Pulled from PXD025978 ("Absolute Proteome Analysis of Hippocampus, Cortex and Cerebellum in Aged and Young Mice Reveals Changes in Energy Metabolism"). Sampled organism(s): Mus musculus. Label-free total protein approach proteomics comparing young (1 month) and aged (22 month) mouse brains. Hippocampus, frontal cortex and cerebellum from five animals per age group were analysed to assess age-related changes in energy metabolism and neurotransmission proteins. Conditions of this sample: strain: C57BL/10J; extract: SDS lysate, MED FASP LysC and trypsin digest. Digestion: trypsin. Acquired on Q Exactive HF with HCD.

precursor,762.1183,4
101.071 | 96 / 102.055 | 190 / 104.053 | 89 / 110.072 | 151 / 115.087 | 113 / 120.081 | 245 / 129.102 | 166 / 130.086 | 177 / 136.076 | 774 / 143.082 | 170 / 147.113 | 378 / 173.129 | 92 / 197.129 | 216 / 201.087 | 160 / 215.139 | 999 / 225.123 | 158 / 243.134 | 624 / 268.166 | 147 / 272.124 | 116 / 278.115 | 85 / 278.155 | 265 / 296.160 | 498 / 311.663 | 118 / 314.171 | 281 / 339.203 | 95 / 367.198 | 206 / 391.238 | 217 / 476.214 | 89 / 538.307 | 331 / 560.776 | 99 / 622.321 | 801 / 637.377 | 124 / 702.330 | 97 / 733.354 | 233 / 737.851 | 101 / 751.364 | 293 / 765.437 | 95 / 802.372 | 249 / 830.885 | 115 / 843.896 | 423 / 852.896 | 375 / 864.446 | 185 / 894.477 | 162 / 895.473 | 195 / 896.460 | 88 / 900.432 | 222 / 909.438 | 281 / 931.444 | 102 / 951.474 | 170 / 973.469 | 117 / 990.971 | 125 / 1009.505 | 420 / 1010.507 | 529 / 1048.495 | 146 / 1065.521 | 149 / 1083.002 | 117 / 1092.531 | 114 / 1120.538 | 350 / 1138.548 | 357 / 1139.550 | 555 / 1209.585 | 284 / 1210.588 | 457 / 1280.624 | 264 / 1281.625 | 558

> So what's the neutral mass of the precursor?
Neutral mass = 4 × (m/z − 1.00728) = 3044.444 Da.

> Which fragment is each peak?
147.113 y1 +K; 622.321 y5; 311.663 y5++; 751.364 y6 +E; 864.446 y7 +L; 951.474 y8 +S; 1065.521 y9 +N; 973.469 b8; 1120.538 b9 +F; 560.776 b9++; 702.330 b12++ +PGE; 737.851 b13++ +A; 802.372 b14++ +E; 852.896 b15++ +T; 909.438 b16++ +L; 990.971 b17++ +Y; 129.102 y1-H2O; 130.086 y1-NH3; 733.354 y6-H2O; 1048.495 y9-NH3; 1210.588 y10-H2O; 843.896 b15-H2O++; 900.432 b16-H2O++; 1083.002 b19-NH3++; 197.129 int. TL-H2O; 201.087 int. EA; 215.139 int. TL; 278.115 int. YN; 476.214 int. PSYQ; 101.071 imm(Q); 102.055 imm(E); 104.053 imm(M); 110.072 imm(H); 120.081 imm(F); 136.076 imm(Y)

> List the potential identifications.
TYMGLRNHFPGEAETLYNSLEPSYQK
P(correct): 0.99
Apparently also in the isolation window: ELAAEDEQVFLMK (2+, m/z 761.88): 243.134 b2; 278.155 y2; 314.171 b3; 391.238 y3; 538.307 y4; 637.377 y5; 765.437 y6; 894.477 y7; 1009.505 y8; 1138.548 y9; 1209.585 y10; 1280.624 y11